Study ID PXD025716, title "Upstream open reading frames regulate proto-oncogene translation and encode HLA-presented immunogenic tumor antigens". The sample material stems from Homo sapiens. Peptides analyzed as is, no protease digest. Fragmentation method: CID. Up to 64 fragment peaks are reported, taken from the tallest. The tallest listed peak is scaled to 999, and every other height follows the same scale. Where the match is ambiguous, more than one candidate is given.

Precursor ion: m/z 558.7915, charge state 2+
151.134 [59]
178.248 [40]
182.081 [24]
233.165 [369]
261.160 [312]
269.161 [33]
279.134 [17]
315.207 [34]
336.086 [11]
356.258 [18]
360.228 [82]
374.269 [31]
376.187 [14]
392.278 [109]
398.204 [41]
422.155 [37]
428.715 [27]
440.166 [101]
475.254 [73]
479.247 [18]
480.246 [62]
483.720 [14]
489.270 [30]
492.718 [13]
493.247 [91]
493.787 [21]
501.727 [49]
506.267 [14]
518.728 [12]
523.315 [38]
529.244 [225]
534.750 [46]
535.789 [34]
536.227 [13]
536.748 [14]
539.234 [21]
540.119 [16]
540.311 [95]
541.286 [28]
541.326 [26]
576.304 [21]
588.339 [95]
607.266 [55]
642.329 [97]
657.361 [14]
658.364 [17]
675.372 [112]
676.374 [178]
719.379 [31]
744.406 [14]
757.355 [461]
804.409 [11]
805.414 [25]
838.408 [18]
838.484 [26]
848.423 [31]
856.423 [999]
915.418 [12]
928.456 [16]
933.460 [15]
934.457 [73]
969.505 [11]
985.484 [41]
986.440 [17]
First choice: FLVDIMEHL
Confidence: 99%
Elemental formula: C52H81N11O14S | Share of listed intensity explained: 65% | Bonds covered: 8 of 8 | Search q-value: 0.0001 | Species: Homo sapiens | Measured neutral mass: 1115.568 Da | Residues whose order the peaks leave open: none
Fragment matches:
151.134 [59] [?]
178.248 [40] [?]
182.081 [24] [?]
233.165 [369] [a2+]
261.160 [312] [b2+]
269.161 [33] [y2+]
279.134 [17] [?]
315.207 [34] [?]
336.086 [11] [?]
356.258 [18] [?]
360.228 [82] [b3+]
374.269 [31] [?]
376.187 [14] [?]
392.278 [109] [?]
398.204 [41] [y3+]
422.155 [37] [?]
428.715 [27] [y7++]
440.166 [101] [?]
475.254 [73] [b4+]
479.247 [18] [?]
480.246 [62] [?]
483.720 [14] [?]
489.270 [30] [?]
492.718 [13] [?]
493.247 [91] [b8++]
493.787 [21] [?]
501.727 [49] [?]
506.267 [14] [?]
518.728 [12] [?]
523.315 [38] [?]
529.244 [225] [y4+]
534.750 [46] [?]
535.789 [34] [?]
536.227 [13] [?]
536.748 [14] [?]
539.234 [21] [?]
540.119 [16] [?]
540.311 [95] [?]
541.286 [28] [?]
541.326 [26] [?]
576.304 [21] [?]
588.339 [95] [b5+]
607.266 [55] [?]
642.329 [97] [y5+]
657.361 [14] [?]
658.364 [17] [?]
675.372 [112] [?]
676.374 [178] [?]
719.379 [31] [b6+]
744.406 [14] [?]
757.355 [461] [y6+]
804.409 [11] [?]
805.414 [25] [?]
838.408 [18] [y7-H2O+]
838.484 [26] [?]
848.423 [31] [b7+]
856.423 [999] [y7+]
915.418 [12] [?]
928.456 [16] [?]
933.460 [15] [?]
934.457 [73] [?]
969.505 [11] [y8+]
985.484 [41] [b8+]
986.440 [17] [?]
Apparently also in the isolation window: TVFDLVEEY (2+), giving y1+ 182.081, y3+ 440.166, y4+ 539.234, b5+ 576.304, b6+ 675.372, b7+ 804.409, b8+ 933.460